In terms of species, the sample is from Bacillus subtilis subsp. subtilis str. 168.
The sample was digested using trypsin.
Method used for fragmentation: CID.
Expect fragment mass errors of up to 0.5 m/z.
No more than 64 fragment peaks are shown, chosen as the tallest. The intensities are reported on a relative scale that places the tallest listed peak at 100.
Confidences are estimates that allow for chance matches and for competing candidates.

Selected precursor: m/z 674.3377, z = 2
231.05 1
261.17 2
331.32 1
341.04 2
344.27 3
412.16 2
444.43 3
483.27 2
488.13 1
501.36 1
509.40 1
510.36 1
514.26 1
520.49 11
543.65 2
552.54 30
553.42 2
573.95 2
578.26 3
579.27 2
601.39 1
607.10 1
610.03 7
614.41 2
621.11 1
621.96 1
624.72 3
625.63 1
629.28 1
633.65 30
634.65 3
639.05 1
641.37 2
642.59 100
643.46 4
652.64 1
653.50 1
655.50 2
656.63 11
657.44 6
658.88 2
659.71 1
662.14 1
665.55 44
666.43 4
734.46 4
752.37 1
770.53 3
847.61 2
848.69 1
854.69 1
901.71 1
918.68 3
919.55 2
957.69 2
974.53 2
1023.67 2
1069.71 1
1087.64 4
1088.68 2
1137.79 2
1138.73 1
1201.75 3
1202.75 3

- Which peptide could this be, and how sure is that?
  EDNAAIRGM[+15.9949]INK [almost certain]

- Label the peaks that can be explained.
  578.26 -> y5 | 734.46 -> y6 | 847.61 -> y7 | 918.68 -> y8 | 552.54 -> y10^2 | 610.03 -> y11^2 | 770.53 -> b7 | 1087.64 -> b10 | 412.16 -> b4-18 | 665.55 -> precursor-18^2 | 848.69 -> y7 isotope | 919.55 -> y8 isotope | 1088.68 -> b10 isotope

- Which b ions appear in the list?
  b7 and b10.

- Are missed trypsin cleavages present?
  The chain stayed uncut after R7, which makes 1.

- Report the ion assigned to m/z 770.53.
  You are looking at b7 at m/z 770.53, which corresponds to the first 7 residues (EDNAAIR), charge 1+.

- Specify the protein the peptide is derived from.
  Large ribosomal subunit protein uL30 (rpmD, P19947), residues 38 to 49.